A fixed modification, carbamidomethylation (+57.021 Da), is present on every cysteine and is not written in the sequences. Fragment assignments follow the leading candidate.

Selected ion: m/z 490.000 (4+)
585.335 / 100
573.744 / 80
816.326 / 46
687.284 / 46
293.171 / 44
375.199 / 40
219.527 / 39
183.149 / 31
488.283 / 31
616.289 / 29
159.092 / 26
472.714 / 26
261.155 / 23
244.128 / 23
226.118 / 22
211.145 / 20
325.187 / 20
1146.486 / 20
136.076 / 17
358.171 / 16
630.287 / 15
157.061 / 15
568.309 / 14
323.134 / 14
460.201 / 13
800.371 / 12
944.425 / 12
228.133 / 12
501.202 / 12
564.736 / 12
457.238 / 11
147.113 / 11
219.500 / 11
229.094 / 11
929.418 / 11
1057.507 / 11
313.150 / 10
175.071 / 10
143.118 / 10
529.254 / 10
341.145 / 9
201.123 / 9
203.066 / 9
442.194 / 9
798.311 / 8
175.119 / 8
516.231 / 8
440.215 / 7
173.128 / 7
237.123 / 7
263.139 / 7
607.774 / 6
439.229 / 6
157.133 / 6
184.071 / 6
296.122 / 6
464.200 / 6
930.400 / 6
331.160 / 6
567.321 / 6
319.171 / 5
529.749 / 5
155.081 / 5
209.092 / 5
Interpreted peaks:
m/z 147.113: y1
m/z 159.092: immonium W
m/z 175.071: a2
m/z 183.149: internal-LP-CO
m/z 203.066: b2
m/z 211.145: internal-LP
m/z 228.133: internal-LN
m/z 229.094: internal-NN
m/z 244.128: y2-NH3
m/z 261.155: y2
m/z 293.171: y5 2+
m/z 313.150: b3-H2O
m/z 325.187: internal-PLN
m/z 331.160: b3
m/z 358.171: y3-NH3
m/z 375.199: y3
m/z 439.229: internal-PLNN
m/z 442.194: b4-H2O
m/z 460.201: b4
m/z 488.283: y4
m/z 501.202: internal-NRDD
m/z 516.231: b8 2+
m/z 564.736: b9-H2O 2+
m/z 568.309: y5-NH3
m/z 573.744: b9 2+
m/z 585.335: y5
m/z 630.287: b10 2+
m/z 1146.486: b9
Putative peptide: SDKEWNRDDLLPLNNK - 99%
PTMs: none; Matched intensity: 58%; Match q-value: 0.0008; Neutral mass: 1955.971 Da; Stretches of unproven order: S1-D2, W5-D8

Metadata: This one is from Plasmodium falciparum D10. Recorded for this sample: strain: D10; material: asexual erythrocytic stage parasites (saponin-isolated); treatment: anti-HA immunoprecipitation; medium: RPMI1640-albumax in human erythrocytes; time: asynchronous culture; extract: anti-HA immunoprecipitate, in-gel trypsin digest. The digesting enzyme was trypsin. Recorded with HCD fragmentation (instrument: Q Exactive HF).